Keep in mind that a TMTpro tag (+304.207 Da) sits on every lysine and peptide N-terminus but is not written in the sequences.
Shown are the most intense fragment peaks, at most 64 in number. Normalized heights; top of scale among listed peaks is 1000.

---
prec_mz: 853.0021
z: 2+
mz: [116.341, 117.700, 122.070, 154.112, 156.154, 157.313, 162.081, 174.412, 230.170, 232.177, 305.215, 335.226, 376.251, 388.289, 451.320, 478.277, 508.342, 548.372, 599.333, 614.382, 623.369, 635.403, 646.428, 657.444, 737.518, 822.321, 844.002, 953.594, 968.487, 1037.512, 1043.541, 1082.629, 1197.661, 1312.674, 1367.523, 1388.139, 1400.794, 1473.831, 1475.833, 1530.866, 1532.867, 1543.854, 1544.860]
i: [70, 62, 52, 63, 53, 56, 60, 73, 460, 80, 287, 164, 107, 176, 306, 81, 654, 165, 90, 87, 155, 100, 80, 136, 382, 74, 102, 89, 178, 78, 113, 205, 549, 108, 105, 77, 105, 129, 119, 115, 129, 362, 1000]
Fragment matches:
- y2, 508.34
- b5, 1197.66
- b1, 737.52
- y1, 451.32
- tag ion, 305.22
- b4, 1082.63
- y6, 968.49
- y3, 623.37
- parent-H2O 2+, 844.00
- b5 2+, 599.33
- b3, 953.59
Sequence: KSEEDGK
P(correct): 0.98
Mods: only the fixed ones; Chemical formula: C55[13C]21H128N12[15N]6O24; Precursor mass error: +1.2 ppm; Matched intensity: 39%; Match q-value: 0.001; Protein: 55 kDa erythrocyte membrane protein (Mpp1, P70290); Measured neutral mass: 1703.990 Da; Order not fixed by the main ion series: S2-E3

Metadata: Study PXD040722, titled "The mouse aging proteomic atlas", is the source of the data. The biological material was derived from Mus musculus. Recorded for this sample: strain: C57BL/6J; genotype: wild type; mixed in run: ages 6, 15, 24 and 30 months. For digestion, trypsin was used. The experiment used Orbitrap Fusion Lumos as its mass spectrometer.